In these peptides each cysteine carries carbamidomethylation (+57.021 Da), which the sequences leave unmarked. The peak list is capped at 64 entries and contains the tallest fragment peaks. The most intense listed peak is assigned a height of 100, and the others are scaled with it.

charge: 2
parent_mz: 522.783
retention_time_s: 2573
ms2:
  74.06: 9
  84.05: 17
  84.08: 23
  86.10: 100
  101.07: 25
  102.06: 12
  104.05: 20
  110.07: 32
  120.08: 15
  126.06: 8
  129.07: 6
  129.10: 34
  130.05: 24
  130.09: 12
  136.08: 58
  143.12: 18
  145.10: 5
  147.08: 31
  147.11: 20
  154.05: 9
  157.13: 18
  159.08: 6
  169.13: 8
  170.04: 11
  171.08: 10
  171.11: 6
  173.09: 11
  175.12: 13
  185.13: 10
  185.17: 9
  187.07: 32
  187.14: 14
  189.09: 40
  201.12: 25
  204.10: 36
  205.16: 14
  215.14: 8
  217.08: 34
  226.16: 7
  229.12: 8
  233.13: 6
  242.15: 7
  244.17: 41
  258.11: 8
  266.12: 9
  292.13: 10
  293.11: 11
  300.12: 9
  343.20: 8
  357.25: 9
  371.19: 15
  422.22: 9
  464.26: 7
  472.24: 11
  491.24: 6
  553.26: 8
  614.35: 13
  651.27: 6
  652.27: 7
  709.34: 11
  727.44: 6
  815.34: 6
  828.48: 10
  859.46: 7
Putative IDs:
1. SETIQEIPK, high
Modifications: none
Formula: C45H77N11O17
Theoretical neutral mass: 1043.5499 Da
Bond coverage: 6 of 8
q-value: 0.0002
Observed mass: 1043.551 Da
Residues whose order the peaks leave open: S1-E2, Q5-E6
Assignments:
- 86.10: immonium L/I
- 244.17: y2
- 189.09: a2
- 129.10: y1-H2O
- 217.08: b2
- 101.07: immonium Q
- 84.08: immonium K-NH3
- 147.11: y1
- 84.05: immonium E-H2O
- 371.19: internal-IQE
- 614.35: y5
- 102.06: immonium E
- 130.09: y1-NH3
- 472.24: internal-ETIQ
- 828.48: y7
- 300.12: b3-H2O
- 74.06: immonium T
- 357.25: y3
- 343.20: internal-TIQ
- 226.16: y2-H2O
- 727.44: y6

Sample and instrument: Digestion enzyme: trypsin. MS/MS acquired on Q Exactive.